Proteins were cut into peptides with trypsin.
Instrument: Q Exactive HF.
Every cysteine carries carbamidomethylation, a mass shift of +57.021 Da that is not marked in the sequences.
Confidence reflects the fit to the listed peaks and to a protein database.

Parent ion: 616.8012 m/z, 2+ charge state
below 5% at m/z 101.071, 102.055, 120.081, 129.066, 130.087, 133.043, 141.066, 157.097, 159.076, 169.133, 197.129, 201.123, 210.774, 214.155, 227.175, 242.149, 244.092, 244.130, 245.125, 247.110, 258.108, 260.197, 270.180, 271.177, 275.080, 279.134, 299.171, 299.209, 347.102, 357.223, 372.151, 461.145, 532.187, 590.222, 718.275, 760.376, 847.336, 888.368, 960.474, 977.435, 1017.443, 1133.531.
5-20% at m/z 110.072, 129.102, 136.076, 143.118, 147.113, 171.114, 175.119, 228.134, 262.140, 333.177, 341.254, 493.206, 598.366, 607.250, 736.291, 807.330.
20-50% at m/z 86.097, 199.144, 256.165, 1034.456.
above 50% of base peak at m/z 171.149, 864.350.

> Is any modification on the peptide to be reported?
No, none to report.

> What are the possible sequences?
VVGLGAENCADK (99%)

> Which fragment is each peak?
| m/z | ion |
|---|---|
| 86.097 | imm L/I |
| 101.071 | internal-GA-CO |
| 102.055 | imm E |
| 129.066 | internal-GA |
| 129.102 | y1-H2O |
| 130.087 | y1-NH3 |
| 133.043 | imm C(cam) |
| 143.118 | internal-GL-CO |
| 147.113 | y1 |
| 157.097 | internal-VG |
| 171.114 | internal-GL |
| 171.149 | a2 |
| 199.144 | b2 |
| 228.134 | internal-GLG |
| 242.149 | internal-LGA |
| 244.092 | internal-EN |
| 244.130 | y2-H2O |
| 256.165 | b3 |
| 258.108 | internal-GAE |
| 262.140 | y2 |
| 270.180 | internal-VGL |
| 275.080 | internal-NC |
| 299.171 | internal-GLGA |
| 333.177 | y3 |
| 347.102 | internal-CAD |
| 372.151 | internal-GAEN |
| 461.145 | internal-NCAD |
| 493.206 | y4 |
| 590.222 | y5-NH3 |
| 607.250 | y5 |
| 718.275 | y6-H2O |
| 736.291 | y6 |
| 807.330 | y7 |
| 864.350 | y8 |
| 977.435 | y9 |
| 1034.456 | y10 |
| 1133.531 | y11 |

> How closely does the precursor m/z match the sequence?
Error in ppm: +0.9 (calculated m/z 616.8006).

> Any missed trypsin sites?
Zero missed sites.

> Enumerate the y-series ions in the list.
y1, y2, y3, y4, y5, y6, y7, y8, y9, y10 and y11.

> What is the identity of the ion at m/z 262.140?
Assignment for m/z 262.140: y2, i.e. the last 2 residues (DK), charge 1+.